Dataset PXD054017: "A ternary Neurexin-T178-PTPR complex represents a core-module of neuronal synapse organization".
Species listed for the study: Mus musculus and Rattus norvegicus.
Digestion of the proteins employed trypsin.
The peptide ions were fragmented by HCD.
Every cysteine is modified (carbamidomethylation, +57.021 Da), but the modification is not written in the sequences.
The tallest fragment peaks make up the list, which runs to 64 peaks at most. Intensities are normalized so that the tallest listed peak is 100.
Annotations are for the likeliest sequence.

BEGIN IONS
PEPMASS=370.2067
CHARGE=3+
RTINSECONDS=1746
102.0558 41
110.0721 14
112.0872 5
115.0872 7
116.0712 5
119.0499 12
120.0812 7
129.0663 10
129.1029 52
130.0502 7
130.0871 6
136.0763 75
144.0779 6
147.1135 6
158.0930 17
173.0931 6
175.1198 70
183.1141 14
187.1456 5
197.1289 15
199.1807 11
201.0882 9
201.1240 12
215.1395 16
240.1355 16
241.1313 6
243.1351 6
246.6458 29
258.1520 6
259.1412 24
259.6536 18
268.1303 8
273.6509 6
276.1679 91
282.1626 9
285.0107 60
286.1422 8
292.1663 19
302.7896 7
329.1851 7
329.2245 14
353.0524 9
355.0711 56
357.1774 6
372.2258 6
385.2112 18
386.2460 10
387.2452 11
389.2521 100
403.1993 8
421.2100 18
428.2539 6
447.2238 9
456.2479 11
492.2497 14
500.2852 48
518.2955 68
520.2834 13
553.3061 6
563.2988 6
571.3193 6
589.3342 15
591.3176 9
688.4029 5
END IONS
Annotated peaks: 175.1198 = y1; 276.1679 = y2; 389.2521 = y3; 518.2955 = y4; 259.6536 = y4 2+; 589.3342 = y5; 688.4029 = y6; 292.1663 = b2; 421.2100 = b3; 520.2834 = b4; 591.3176 = b5; 158.0930 = y1-NH3; 259.1412 = y2-NH3; 372.2258 = y3-NH3; 500.2852 = y4-H2O; 571.3193 = y5-H2O; 403.1993 = b3-H2O; 173.0931 = internal-AE-CO; 187.1456 = internal-LT-CO; 197.1289 = internal-LT-H2O; 201.0882 = internal-AE; 215.1395 = internal-LT; 243.1351 = internal-EL; 428.2539 = internal-KEVA; 102.0558 = immonium E; 112.0872 = immonium R-NH3; 136.0763 = immonium Y
Rank 1: YKEVAELTR (very high, 99%)
Mods: none | Formula: C49H81N13O16 | Mass error: +5.3 ppm | Matched intensity: 59% | Bonds covered: 7 of 8 | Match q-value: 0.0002 | From protein: Spectrin beta chain (Sptbn1, A6JQC5) | Organism: Rattus norvegicus | Order taken from the database: Y1-K2